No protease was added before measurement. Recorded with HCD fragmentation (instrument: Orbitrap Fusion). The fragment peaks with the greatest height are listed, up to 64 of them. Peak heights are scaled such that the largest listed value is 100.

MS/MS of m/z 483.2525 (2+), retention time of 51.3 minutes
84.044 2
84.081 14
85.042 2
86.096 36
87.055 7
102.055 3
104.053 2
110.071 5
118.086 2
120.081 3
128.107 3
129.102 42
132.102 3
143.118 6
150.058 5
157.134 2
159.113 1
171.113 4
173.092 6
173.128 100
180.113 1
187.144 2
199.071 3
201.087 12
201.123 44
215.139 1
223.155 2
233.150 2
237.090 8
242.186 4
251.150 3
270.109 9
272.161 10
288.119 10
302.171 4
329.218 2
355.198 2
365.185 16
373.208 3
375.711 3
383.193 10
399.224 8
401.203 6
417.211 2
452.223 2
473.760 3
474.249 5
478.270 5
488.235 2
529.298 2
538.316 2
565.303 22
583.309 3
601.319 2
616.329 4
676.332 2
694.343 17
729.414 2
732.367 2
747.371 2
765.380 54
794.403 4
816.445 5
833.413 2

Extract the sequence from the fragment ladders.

Precursor m/z 483.2525, charge 2+, neutral mass 964.490 Da.

The y series goes from the C-terminus, and its starting value is water plus a proton (19.018):
y1 150.058: +131.040 = M
y2 237.090: +87.032 = S
y3 365.185: +128.095 = K
y4 478.270: +113.085 = L/I
y5 565.303: +87.033 = S
y6 694.343: +129.040 = E
y7 765.380: +71.037 = A
Beyond the last y ion, up to the whole peptide (MH+): 200.12 = possibly L/I + S, or T + V

Take a proton (1.007) as the start and read the b series from the N-terminus:
b2 201.123: +200.116 = possibly L/I + S, or T + V
b3 272.161: +71.038 = A
b4 401.203: +129.042 = E
b5 488.235: +87.032 = S
b6 601.319: +113.084 = L/I
b7 729.414: +128.095 = K
b8 816.445: +87.031 = S
Gap from the last b ion to MH+ - H2O: 131.04 = M

That gives [gap 200.116]AESLKSM; these steps do not settle the rest. Read L as L or I.

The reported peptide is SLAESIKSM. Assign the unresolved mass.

200.116: SL, 200.116 by calculation
Total: 964.490 Da calculated, 964.490 Da from the precursor.

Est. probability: 99%
Fragment matches: imm. E-H2O 84.044, imm. K-NH3 84.081, imm. L/I 86.096, imm. E 102.055, imm. M 104.053, y1 150.058, internal-AE-CO 173.092, a2 173.128, internal-AE 201.087, b2 201.123, y2 237.090, internal-IK 242.186, internal-AES-H2O 270.109, b3 272.161, internal-AES 288.119, internal-SIK 329.218, y3 365.185, a4 373.208, y7++ 383.193, b4 401.203, parent-H2O++ 474.249, y4 478.270, b5 488.235, y5 565.303, b6-H2O 583.309, b6 601.319, y6-H2O 676.332, y6 694.343, b7 729.414, y7-H2O 747.371, y7 765.380, b8 816.445